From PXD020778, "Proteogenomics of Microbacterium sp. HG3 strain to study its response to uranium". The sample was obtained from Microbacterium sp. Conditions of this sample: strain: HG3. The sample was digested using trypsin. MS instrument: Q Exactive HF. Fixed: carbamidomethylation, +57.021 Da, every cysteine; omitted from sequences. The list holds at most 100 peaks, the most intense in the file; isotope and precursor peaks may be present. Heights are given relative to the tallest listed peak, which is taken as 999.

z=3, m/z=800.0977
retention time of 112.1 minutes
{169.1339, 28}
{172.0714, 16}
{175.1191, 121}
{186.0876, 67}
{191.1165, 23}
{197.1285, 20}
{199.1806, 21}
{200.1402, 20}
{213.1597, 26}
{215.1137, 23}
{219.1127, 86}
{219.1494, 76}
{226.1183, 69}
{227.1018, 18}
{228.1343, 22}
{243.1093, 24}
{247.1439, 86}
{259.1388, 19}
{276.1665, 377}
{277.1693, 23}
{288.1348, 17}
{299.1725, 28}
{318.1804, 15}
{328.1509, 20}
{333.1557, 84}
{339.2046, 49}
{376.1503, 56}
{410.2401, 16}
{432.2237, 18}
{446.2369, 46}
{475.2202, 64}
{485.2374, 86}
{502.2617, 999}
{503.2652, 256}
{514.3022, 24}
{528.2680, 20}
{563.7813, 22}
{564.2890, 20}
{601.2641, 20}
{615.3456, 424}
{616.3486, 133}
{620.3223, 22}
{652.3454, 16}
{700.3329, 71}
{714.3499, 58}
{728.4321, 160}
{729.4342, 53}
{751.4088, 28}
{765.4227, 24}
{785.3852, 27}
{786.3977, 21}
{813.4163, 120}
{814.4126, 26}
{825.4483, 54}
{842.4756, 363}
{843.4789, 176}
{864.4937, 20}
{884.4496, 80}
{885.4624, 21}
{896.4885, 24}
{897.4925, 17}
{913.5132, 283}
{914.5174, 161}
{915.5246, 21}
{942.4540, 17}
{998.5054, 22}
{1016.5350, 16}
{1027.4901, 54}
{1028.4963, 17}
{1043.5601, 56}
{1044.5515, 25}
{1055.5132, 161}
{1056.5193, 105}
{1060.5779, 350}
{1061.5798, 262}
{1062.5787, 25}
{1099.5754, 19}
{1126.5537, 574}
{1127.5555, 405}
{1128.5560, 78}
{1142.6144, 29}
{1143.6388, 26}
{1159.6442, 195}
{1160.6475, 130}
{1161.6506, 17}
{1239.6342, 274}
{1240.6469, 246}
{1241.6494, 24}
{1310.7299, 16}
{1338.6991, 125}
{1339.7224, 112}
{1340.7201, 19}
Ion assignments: 169.1339 [a_2], 172.0714 [internal GGG], 175.1191 [y_1], 186.0876 [internal AN], 191.1165 [internal FA-CO], 197.1285 [b_2], 200.1402 [internal NL-CO], 213.1597 [internal IV], 219.1127 [internal FA], 219.1494 [internal VF-CO], 226.1183 [internal PQ], 227.1018 [internal PE], 228.1343 [internal NL], 243.1093 [internal AGGG], 247.1439 [internal VF], 259.1388 [y_2-NH3], 276.1665 [y_2], 277.1693 [y_2 iso1], 299.1725 [y_5-H2O^2], 318.1804 [internal VFA], 328.1509 [internal PET], 333.1557 [internal FAN], 339.2046 [internal PQI], 376.1503 [internal PYD], 410.2401 [internal PQIA], 432.2237 [internal VFAN], 446.2369 [internal FANL], 475.2202 [b_4], 485.2374 [y_4-NH3], 502.2617 [y_4], 503.2652 [y_4 iso1], 601.2641 [internal PYDPQ], 615.3456 [y_5], 616.3486 [y_5 iso1], 700.3329 [b_6], 714.3499 [internal PYDPQI], 728.4321 [y_6], 729.4342 [y_6 iso1], 813.4163 [b_7], 814.4126 [b_7 iso1], 825.4483 [y_7-NH3], 842.4756 [y_7], 843.4789 [y_7 iso1], 884.4496 [b_8], 896.4885 [y_8-NH3], 897.4925 [y_8-NH3 iso1], 913.5132 [y_8], 914.5174 [y_8 iso1], 915.5246 [y_8 iso2], 998.5054 [b_10], 1043.5601 [y_9-NH3], 1055.5132 [b_11], 1056.5193 [b_11 iso1], 1060.5779 [y_9], 1061.5798 [y_9 iso1], 1062.5787 [y_9 iso2], 1126.5537 [b_12], 1127.5555 [b_12 iso1], 1128.5560 [b_12 iso2], 1142.6144 [y_10-NH3], 1159.6442 [y_10], 1160.6475 [y_10 iso1], 1161.6506 [y_10 iso2], 1239.6342 [b_13], 1240.6469 [b_13 iso1], 1241.6494 [b_13 iso2], 1338.6991 [b_14]
Hits:
1. VPYDPQIAGGGAIVFANLLPETR (confident, 99%)
Calculated monoisotopic mass: 2397.2692 Da
Precursor mass error: +0.8 ppm
Intensity explained: 93%
Neutral mass: 2397.271 Da
Residues the ladder does not order: V1-P2, Y3-D4, P5-Q6, P20-E21